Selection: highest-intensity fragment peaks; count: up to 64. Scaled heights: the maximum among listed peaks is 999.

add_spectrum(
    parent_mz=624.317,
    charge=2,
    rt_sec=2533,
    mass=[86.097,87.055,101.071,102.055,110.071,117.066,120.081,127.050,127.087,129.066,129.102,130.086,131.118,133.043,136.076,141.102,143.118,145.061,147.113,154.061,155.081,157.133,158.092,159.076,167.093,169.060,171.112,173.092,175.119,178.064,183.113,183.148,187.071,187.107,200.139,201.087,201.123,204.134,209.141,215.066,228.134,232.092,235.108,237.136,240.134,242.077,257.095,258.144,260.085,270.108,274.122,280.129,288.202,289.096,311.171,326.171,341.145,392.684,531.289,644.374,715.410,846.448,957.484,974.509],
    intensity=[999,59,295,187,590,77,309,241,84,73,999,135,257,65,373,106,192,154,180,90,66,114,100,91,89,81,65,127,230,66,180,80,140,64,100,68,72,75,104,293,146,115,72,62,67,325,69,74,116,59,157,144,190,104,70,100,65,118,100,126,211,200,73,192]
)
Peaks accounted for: 175.12 (y1 +R); 288.20 (y2 +L); 531.29 (y4 +NE); 644.37 (y5 +I); 715.41 (y6 +A); 846.45 (y7 +M); 974.51 (y8 +Q); 274.12 (b2 +LC(cam)); 158.09 (y1-NH3); 957.48 (y8-NH3); 86.10 (imm. L/I); 87.06 (imm. N); 101.07 (imm. Q); 102.06 (imm. E); 133.04 (imm. C(cam))
Proposed peptide: LC(cam)QMAINELR
Match probability: 0.99
Also possible: none close
PTMs: carbamidomethylation on C2
Monoisotopic mass: 1246.6162 Da
Share of listed intensity explained: 30%
Bonds covered: 7 of 9
From protein: NH(3)-dependent NAD(+) synthetase (nadE, Q8XDZ9)
Organism: Escherichia coli
Observed mass: 1246.619 Da

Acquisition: The sample material stems from Escherichia coli. The digesting enzyme was trypsin. Recorded with HCD fragmentation (instrument: Q Exactive).